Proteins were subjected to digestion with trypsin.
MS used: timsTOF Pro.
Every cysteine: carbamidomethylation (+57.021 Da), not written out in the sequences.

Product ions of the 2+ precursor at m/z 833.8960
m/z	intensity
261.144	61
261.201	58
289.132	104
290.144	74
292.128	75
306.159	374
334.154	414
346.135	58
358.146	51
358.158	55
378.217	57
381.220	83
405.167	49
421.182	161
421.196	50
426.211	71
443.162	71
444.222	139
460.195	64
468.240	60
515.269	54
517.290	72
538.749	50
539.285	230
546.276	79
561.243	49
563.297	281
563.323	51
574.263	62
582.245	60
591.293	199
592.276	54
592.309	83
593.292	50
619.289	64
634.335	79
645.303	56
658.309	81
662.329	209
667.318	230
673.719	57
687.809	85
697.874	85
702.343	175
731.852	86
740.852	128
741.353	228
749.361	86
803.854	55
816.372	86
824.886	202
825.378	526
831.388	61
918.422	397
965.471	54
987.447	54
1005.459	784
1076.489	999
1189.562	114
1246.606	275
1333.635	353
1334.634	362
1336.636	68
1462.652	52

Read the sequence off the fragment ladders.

The precursor at m/z 833.8960, charge 2+, has a neutral mass of 1665.777 Da.

The y ions, taken from the C-terminus, build up from water plus a proton (19.018):
y ion 381.220: +362.202 = a gap, left open
y ion 468.240: +87.020 = S
y ion 539.285: +71.045 = A
y ion 702.343: +163.058 = Y
y ion 831.388: +129.045 = E
y ion 918.422: +87.034 = S
y ion 1005.459: +87.037 = S
y ion 1076.489: +71.030 = A
y ion 1189.562: +113.073 = L/I
y ion 1333.635: +144.073 = possibly G + S
The last y ion falls 333.15 short of MH+, which corresponds to possibly F + W

The b series goes from the N-terminus, and its starting value is a proton (1.007):
b2 334.154: +333.147 = possibly F + W
b3 421.182: +87.028 = S
b5 591.293: +170.111 = possibly A + V, or G + L/I
b6 662.329: +71.036 = A
b7 749.361: +87.032 = S

b 421.182 plus y 1189.562 differs from the neutral mass plus two protons by 57.05 = G

These steps get as far as [gap 333.147]SGLASSEYAS[gap 362.202], leaving the gaps open. L stands for leucine or isoleucine, which have the same mass.

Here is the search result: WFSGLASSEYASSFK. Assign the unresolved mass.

333.147 = WF (calculated 333.148)
362.202 = SFK (calculated 362.195)
The whole peptide comes to 1665.767 Da, against 1665.777 measured.

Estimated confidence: 99%
Peak identities:
381.220,y3 +SFK
468.240,y4 +S
539.285,y5 +A
702.343,y6 +Y
831.388,y7 +E
918.422,y8 +S
1005.459,y9 +S
1076.489,y10 +A
538.749,y10(2+)
1189.562,y11 +L
1246.606,y12 +G
1333.635,y13 +S
667.318,y13(2+)
740.852,y14(2+) +F
334.154,b2 +WF
421.182,b3 +S
591.293,b5 +GL
662.329,b6 +A
749.361,b7 +S
987.447,y9-18
658.309,y13-18(2+)
731.852,y14-18(2+)
460.195,b4-18
306.159,a2
563.297,a5
634.335,a6
824.886,prec-18(2+)
825.378,prec-17(2+)
292.128,internal FSG
741.353,y14(2+)+i
1334.634,y13+i